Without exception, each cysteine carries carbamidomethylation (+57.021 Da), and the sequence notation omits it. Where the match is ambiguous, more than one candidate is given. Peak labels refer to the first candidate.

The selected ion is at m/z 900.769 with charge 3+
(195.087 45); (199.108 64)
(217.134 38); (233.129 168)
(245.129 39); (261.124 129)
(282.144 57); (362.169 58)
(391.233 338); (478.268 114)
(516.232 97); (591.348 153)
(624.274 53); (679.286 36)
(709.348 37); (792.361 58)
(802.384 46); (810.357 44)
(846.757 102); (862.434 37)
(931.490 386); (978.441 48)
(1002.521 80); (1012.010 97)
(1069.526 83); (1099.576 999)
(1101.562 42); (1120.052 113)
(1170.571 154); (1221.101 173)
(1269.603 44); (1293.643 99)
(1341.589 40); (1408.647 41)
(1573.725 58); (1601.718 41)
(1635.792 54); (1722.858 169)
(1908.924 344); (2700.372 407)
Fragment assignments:
m/z 1099.576: y(10)
m/z 931.490: y(8)
m/z 1908.924: y(17)
m/z 391.233: y(3)
m/z 1722.858: y(16)
m/z 233.129: a(2)
m/z 591.348: y(5)
m/z 261.124: b(2)
m/z 478.268: y(4)
m/z 1293.643: y(12)
m/z 516.232: int(PTTTD)
m/z 1002.521: y(9)
m/z 199.108: int(PT)
m/z 1573.725: a(14)
m/z 792.361: b(14)-H2O^2
m/z 362.169: b(3)
m/z 1635.792: y(15)
m/z 978.441: b(8)
m/z 195.087: int(GH)
m/z 1601.718: b(14)
m/z 245.129: int(PF)
m/z 217.134: int(PF-CO)
m/z 679.286: b(6)
Peptide call: YPTTTDLWSLNDGHPAPQDLSPFK, probability 0.99
Modifications: none
Elemental formula: C123H178N30O39
Calculated mass: 2699.2867 Da
Matched intensity: 70%
Bonds covered: 13 of 23
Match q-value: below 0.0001
Protein's organism: Sordaria macrospora
Observed mass: 2699.285 Da

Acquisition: The sample was obtained from Sordaria macrospora. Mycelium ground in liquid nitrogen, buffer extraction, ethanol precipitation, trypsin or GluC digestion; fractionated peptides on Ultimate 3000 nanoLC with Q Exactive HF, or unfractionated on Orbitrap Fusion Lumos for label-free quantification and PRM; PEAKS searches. Digestion of the proteins employed trypsin.